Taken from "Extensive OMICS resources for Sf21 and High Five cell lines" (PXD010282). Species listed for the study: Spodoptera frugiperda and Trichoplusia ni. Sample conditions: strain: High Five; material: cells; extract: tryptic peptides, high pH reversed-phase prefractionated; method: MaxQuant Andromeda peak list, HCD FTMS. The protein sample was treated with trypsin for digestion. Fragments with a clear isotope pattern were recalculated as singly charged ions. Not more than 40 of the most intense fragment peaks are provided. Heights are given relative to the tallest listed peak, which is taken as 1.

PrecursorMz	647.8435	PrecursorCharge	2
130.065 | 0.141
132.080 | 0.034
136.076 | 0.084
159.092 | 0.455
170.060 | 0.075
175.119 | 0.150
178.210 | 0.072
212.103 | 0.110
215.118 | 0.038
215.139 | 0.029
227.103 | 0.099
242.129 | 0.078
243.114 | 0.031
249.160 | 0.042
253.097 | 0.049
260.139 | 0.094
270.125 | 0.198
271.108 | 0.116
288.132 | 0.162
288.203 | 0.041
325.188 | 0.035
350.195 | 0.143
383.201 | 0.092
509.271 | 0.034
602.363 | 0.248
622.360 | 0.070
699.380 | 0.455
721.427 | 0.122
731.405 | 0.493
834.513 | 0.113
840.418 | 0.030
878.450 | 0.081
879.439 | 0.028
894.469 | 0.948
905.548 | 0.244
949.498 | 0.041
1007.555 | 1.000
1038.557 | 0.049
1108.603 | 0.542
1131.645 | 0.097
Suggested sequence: WTLYENSLIR
Assignment confidence: very strong
Could also be: none close
Modified residues: none
Chemical formula: C60H91N15O17
Calculated mass: 1293.6717 Da
Mass error: +0.5 ppm
Intensity explained: 64%
Bonds covered: 7 of 9
Stretches of unproven order: N6-L8
Fragment assignments: y8 1007.555 | y7 894.469 | y9 1108.603 | y6 731.405 | immonium W 159.092 | y5 602.363 | b2-H2O 270.125 | b2 288.132 | y1 175.119 | a2 260.139 | immonium Y 136.076 | y2 288.203 | int TL 215.139